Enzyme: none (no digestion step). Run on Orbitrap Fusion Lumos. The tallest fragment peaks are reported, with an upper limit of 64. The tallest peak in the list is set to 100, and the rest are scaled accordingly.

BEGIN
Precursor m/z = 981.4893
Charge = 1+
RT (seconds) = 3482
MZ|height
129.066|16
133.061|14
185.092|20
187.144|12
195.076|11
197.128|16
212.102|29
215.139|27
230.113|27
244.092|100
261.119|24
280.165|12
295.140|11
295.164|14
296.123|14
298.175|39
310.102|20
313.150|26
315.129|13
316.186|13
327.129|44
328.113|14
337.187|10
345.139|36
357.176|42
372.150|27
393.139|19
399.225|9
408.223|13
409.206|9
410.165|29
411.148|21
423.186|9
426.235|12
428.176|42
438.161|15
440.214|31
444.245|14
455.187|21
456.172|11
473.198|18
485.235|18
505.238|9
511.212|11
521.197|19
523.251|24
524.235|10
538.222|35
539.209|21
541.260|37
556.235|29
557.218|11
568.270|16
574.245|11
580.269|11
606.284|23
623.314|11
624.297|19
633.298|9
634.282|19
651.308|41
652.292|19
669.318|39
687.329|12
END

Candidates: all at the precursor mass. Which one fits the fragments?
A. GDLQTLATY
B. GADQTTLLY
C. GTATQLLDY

Best fit: B
b and y ions matched to peaks: 0 for A, 7 for B and 1 for C.

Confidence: 99%
Marked peaks: b2 at 129.066, b3 at 244.092, y2 at 295.164, int TTL-H2O at 298.175, int ADQ at 315.129, int TTL at 316.186, int DQT-H2O at 327.129, int DQT at 345.139, b4 at 372.150, int QTTL at 444.245, b5-H2O at 455.187, b5-NH3 at 456.172, b5 at 473.198, b6-H2O at 556.235, b6-NH3 at 557.218, b6 at 574.245, b7-H2O at 669.318, b7 at 687.329